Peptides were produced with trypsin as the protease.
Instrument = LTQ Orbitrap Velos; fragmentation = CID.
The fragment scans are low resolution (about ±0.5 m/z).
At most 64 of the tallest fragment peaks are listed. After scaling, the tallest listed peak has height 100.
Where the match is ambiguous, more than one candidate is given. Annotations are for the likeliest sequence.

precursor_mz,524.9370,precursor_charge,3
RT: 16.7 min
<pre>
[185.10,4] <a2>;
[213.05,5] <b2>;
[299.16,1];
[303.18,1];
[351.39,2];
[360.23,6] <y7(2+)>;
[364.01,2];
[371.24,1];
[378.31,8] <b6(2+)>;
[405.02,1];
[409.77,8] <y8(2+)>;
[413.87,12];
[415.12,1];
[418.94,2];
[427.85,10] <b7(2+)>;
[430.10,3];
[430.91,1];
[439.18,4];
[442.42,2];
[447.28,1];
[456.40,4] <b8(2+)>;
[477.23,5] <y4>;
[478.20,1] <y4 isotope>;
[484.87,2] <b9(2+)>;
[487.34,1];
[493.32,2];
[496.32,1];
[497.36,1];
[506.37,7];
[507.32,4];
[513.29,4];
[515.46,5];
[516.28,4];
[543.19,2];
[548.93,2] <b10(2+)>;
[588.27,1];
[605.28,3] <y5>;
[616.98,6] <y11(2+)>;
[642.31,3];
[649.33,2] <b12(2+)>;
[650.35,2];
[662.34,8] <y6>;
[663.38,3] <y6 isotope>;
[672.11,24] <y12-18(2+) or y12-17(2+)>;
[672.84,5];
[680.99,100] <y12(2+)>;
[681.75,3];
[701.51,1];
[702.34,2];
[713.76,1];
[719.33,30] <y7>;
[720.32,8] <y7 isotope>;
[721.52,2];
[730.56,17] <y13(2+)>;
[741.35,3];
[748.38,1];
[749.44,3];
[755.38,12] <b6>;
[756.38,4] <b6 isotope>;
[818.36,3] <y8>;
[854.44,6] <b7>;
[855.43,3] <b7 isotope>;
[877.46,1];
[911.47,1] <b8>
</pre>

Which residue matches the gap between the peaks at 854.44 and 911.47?
Observed difference: 57.03. Matching residue: glycine (G). Residue mass: 57.02.

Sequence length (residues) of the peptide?
Residues: 14.

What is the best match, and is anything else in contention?
IVQREEVGGQSNEK
Confidence: almost certain, 99%

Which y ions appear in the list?
y4, y5, y6, y7, y8, y11, y12 and y13.

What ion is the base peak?
Peak m/z 680.99 -> y12(2+): the last 12 residues (QREEVGGQSNEK), charge 2+.

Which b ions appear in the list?
b2, b6, b7, b8, b9, b10 and b12.

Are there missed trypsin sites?
1 missed: after R4.